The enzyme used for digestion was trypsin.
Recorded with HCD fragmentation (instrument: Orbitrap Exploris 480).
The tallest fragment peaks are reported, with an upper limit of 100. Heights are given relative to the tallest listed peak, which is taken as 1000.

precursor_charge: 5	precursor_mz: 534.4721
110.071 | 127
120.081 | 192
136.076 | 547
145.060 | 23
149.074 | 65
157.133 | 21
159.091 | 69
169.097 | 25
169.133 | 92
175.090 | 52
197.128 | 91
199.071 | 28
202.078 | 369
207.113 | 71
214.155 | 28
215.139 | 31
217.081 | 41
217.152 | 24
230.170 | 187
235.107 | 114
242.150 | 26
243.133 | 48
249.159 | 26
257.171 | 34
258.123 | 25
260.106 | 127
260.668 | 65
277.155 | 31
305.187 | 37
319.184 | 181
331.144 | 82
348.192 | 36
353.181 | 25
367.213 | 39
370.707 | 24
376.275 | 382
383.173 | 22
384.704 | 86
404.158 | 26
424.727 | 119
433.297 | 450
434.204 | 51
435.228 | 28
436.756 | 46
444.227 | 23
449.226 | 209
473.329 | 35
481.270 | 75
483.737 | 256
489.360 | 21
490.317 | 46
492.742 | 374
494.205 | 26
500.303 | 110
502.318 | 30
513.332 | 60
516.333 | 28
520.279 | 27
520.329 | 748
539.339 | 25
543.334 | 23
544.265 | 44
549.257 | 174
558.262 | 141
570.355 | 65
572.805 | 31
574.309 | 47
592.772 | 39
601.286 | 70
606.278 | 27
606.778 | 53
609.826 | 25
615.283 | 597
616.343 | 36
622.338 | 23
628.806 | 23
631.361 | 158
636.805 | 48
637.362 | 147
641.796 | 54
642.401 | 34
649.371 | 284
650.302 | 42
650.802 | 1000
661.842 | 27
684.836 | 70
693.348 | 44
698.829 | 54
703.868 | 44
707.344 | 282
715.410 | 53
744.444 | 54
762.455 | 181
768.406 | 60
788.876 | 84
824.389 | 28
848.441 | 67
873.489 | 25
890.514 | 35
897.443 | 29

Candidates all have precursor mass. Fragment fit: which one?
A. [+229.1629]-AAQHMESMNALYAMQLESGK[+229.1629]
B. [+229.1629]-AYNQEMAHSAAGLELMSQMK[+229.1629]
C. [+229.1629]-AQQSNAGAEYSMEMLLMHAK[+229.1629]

[+229.1629]-AAQHMESMNALYAMQLESGK[+229.1629], option A.

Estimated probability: 99%
Fragment ions: y1 at 376.275 | y2 at 433.297 | y2++ at 217.152 | y3 at 520.329 | y3++ at 260.668 | y4 at 649.371 | y5 at 762.455 | y6 at 890.514 | b3 at 500.303 | b4 at 637.362 | b4++ at 319.184 | b5 at 768.406 | b5++ at 384.704 | b6 at 897.443 | b6++ at 449.226 | b7++ at 492.742 | b8++ at 558.262 | b9++ at 615.283 | b10++ at 650.802 | b11++ at 707.344 | b12++ at 788.876 | b13++ at 824.389 | y3-H2O at 502.318 | y4-H2O at 631.361 | y5-H2O at 744.444 | y6-NH3 at 873.489 | y6-H2O++ at 436.756 | b7-H2O++ at 483.737 | b8-H2O++ at 549.257 | b9-H2O++ at 606.278 | b10-H2O++ at 641.796 | b11-NH3++ at 698.829 | internal SG at 145.060 | internal ES-H2O at 199.071 | internal YA-CO at 207.113 | internal QL-CO at 214.155 | internal LE-CO at 215.139 | internal ES at 217.081 | internal YA at 235.107 | internal QL at 242.150 | internal LE at 243.133 | internal LY-CO at 249.159 | internal MQ at 260.106 | internal LY at 277.155 | internal AMQ at 331.144 | internal ALY at 348.192 | internal SMNA at 404.158 | internal AMQL at 444.227 | internal YAMQ at 494.205 | Imm-H at 110.071 | Imm-Y at 136.076 | cleaved tag at 230.170